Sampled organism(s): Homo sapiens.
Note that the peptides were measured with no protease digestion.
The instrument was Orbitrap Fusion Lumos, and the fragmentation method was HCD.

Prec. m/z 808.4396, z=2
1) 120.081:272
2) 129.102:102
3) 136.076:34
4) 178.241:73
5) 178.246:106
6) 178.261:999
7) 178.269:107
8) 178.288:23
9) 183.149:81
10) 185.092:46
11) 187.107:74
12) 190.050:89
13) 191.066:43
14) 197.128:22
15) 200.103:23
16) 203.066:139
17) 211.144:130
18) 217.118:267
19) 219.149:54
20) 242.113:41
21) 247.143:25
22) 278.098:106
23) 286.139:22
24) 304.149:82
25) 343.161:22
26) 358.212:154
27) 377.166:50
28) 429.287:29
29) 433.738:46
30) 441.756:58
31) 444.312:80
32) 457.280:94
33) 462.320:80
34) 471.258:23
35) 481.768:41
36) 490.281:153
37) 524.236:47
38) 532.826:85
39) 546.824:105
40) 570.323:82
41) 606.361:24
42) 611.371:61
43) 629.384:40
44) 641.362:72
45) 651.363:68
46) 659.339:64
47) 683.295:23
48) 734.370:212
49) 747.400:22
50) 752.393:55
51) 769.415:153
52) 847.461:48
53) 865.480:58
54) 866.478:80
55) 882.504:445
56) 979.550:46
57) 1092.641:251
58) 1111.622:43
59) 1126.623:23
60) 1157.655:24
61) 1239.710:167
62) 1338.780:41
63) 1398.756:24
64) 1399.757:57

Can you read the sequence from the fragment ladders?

Since the precursor at m/z 808.4396 has charge 2+, its neutral mass is 1614.865 Da.

Here is the y series, read from the C-terminus and starting from water plus a proton (19.018):
y2 191.066: +172.048 = perhaps D + G (order unknown)
y3 278.098: +87.032 = S
y4 377.166: +99.068 = V
y5 524.236: +147.070 = F
y7 734.370: +210.134 = perhaps L/I + P (order unknown)
y8 847.461: +113.091 = L/I
Spacing between the final y ion and MH+: 768.41 = unidentified residues

From the N-terminus, the b series, with one proton (1.007) as its origin:
b? 343.161: +342.154 = unidentified residues
b? 471.258: +128.097 = K
b? 570.323: +99.065 = V
b? 641.362: +71.039 = A
b? 769.415: +128.053 = Q
b? 882.504: +113.089 = L/I
b? 979.550: +97.046 = P
b? 1092.641: +113.091 = L/I
b? 1239.710: +147.069 = F
b? 1338.780: +99.070 = V
The last b ion falls 259.08 short of MH+ minus water, which corresponds to perhaps M + Q (order unknown)

So far the sequence reads <gap 342.154>KVAQLPLFVS<gap 172.048>, with masses in place of the unread parts. Read L as L or I.

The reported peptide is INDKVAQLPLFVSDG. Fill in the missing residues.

342.154 Da is IND, whose residues add up to 342.154.
172.048 Da is DG, whose residues add up to 172.048.
Peptide mass: 1614.862 Da (calculated).

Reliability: 99%
What each peak is:
mz,ion
120.08,F immonium
183.15,internal LP-CO
187.11,internal VS
191.07,y2
200.10,internal AQ
203.07,internal SD
211.14,internal LP
219.15,internal FV-CO
247.14,internal FV
278.10,y3
343.16,b3
358.21,internal PLF
377.17,y4
441.76,b8++
457.28,internal PLFV
471.26,b4
481.77,b9-NH3++
490.28,b9++
524.24,y5
546.82,b10++
570.32,b5
641.36,b6
659.34,internal PLFVSD
734.37,y7
752.39,b7-NH3
769.42,b7
847.46,y8
865.48,b8-NH3
882.50,b8
979.55,b9
1092.64,b10
1239.71,b11
1338.78,b12